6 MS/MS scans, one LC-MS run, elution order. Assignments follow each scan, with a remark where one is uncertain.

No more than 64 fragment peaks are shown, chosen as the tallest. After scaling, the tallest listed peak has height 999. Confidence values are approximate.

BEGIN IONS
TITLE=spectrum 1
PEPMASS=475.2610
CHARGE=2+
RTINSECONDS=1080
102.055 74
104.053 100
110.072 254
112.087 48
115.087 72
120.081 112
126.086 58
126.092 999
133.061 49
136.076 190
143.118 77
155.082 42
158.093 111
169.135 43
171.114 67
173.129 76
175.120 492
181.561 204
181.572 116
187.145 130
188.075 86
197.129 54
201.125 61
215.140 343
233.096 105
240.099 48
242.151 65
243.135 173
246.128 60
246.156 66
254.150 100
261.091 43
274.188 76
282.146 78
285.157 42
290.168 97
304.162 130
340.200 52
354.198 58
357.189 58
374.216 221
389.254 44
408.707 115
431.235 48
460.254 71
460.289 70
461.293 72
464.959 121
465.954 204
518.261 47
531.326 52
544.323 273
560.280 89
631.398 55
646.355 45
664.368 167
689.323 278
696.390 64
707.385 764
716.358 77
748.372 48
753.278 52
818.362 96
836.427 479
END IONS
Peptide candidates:
* IEYK[Acetyl]QAR, probability 98%
Modified residues: acetylation on K4; Theoretical neutral mass: 948.5029 Da; Precursor mass error: +4.8 ppm; Intensity explained: 51%; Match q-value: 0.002; Protein's organism: Saccharomyces cerevisiae; Order not fixed by the main ion series: none
Matched peaks:
102.055 → imm. E
112.087 → imm. R-NH3
126.092 → imm. K(ac)-NH3
136.076 → imm. Y
143.118 → imm. K(ac)
158.093 → y1-NH3
175.120 → y1
215.140 → a2
243.135 → b2
246.156 → y2
354.198 → y5 2+
357.189 → y3-NH3
374.216 → y3
544.323 → y4
707.385 → y5
836.427 → y6

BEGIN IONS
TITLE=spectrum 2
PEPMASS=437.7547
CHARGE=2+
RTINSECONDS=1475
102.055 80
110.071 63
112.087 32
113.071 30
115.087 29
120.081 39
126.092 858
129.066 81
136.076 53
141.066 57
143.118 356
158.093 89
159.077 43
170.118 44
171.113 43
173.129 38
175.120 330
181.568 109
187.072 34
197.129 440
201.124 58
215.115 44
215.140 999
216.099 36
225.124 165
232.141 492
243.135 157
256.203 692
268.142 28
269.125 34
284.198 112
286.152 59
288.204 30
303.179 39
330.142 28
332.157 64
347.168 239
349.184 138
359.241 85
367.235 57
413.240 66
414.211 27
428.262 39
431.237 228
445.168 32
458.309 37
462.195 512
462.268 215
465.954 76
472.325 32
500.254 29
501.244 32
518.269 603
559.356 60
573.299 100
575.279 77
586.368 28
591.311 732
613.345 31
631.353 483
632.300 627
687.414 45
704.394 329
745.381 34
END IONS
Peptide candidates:
* K[Acetyl]LEISSR, probability 98%
Modified residues: acetylation on K1; Theoretical neutral mass: 873.4920 Da; Precursor mass error: +3.3 ppm; Intensity explained: 39%; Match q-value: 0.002; Protein's organism: Saccharomyces cerevisiae; Order not fixed by the main ion series: none
Matched peaks:
102.055 → imm. E
112.087 → imm. R-NH3
126.092 → imm. K(ac)-NH3
143.118 → a1
158.093 → y1-NH3
175.120 → y1
256.203 → a2
284.198 → b2
332.157 → y3-NH3
349.184 → y3
413.240 → b3
462.268 → y4
573.299 → y5-H2O
591.311 → y5
704.394 → y6
Likely co-fragmented peptide: ELGIDDGR, 2+, precursor 437.72. Ions: y2 232.141, b2 243.135, y3 347.168, y4 462.195, y5 575.279, y6 632.300, y7 745.381

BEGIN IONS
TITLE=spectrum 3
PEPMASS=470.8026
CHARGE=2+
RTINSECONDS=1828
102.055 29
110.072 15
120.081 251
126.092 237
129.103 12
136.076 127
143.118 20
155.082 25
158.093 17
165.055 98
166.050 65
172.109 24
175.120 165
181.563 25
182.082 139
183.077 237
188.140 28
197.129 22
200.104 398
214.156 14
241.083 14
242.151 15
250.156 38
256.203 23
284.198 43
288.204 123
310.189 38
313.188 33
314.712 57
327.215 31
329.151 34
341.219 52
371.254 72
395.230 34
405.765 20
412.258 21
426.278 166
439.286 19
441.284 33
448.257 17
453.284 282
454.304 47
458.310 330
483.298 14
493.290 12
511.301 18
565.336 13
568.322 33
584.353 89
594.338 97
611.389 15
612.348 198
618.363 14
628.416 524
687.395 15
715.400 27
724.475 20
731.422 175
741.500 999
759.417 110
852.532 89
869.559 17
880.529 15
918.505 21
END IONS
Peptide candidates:
* GPIKSK[Acetyl]LR, probability 30%
* something else, probability 70%
Matched peaks:
126.092 → imm. K(ac)-NH3
143.118 → imm. K(ac)
155.082 → b2
158.093 → y1-NH3
175.120 → y1
242.151 → b5 2+
250.156 → b3-H2O
288.204 → y2
441.284 → y3-NH3
458.310 → y3
483.298 → b5

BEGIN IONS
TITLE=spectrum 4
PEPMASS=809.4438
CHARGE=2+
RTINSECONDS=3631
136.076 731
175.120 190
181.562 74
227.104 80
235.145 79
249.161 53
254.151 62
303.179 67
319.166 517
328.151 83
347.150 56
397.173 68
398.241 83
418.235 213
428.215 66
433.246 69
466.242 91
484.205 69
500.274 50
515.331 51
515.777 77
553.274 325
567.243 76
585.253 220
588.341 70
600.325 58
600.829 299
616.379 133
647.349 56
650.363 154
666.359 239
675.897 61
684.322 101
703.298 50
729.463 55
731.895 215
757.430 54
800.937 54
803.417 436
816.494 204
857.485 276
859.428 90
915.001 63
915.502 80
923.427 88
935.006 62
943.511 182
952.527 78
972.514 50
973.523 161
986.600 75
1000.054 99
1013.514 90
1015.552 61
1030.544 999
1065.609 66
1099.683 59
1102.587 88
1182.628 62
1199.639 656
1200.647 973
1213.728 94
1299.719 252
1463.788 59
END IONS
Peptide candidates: not identified

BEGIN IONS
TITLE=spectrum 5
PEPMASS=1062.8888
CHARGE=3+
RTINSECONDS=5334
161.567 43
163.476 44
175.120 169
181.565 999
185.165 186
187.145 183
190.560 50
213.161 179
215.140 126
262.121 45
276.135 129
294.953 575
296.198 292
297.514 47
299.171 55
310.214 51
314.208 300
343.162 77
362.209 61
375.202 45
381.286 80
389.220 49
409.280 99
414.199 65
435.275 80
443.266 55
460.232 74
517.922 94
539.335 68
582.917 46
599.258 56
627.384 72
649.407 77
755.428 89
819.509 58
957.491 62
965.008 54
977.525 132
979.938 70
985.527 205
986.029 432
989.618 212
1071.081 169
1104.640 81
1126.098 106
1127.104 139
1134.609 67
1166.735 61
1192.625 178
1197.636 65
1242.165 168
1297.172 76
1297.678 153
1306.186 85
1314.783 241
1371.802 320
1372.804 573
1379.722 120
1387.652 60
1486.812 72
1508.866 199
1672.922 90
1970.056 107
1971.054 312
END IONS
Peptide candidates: none found

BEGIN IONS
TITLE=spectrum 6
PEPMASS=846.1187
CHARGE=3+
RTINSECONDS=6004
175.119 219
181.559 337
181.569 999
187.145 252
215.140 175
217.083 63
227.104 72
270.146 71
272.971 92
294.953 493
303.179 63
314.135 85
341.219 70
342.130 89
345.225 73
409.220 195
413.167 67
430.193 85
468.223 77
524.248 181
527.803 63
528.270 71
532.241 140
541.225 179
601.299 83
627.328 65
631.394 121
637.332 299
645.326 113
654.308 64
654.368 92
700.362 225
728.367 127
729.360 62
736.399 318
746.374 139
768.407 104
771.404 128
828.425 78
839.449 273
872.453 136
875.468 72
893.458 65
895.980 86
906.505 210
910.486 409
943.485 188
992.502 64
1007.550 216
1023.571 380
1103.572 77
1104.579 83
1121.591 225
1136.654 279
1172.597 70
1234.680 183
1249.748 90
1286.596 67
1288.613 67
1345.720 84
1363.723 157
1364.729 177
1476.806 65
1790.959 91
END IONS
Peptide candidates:
* TLTETVGPNFLELNTK[Acetyl]VLDSFR, probability 99%
Modified residues: acetylation on K16; Theoretical neutral mass: 2535.3221 Da; Precursor mass error: +4.8 ppm; Intensity explained: 32%; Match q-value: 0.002; Protein's organism: Saccharomyces cerevisiae; Order not fixed by the main ion series: T1-L2, T3-F10, S20-F21
Matched peaks:
175.119 → y1
187.145 → a2
215.140 → b2
409.220 → y3
524.248 → y4
528.270 → b5-H2O
601.299 → internal PNFLE
637.332 → y5
736.399 → y6
906.505 → y7
1007.550 → y8
1104.579 → y9-NH3
1121.591 → y9
1234.680 → y10
1345.720 → y11-H2O
1363.723 → y11
1364.729 → y11 isotope
1476.806 → y12

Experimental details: The sample was sourced from Saccharomyces cerevisiae. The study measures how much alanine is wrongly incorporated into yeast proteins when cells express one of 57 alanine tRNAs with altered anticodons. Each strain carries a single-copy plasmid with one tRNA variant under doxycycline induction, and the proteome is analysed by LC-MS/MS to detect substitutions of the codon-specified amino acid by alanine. Sample details: material: cells; medium: medium lacking leucine and uracil. Digest: trypsin. The instrument in this experiment was Orbitrap Eclipse; ions were fragmented by HCD.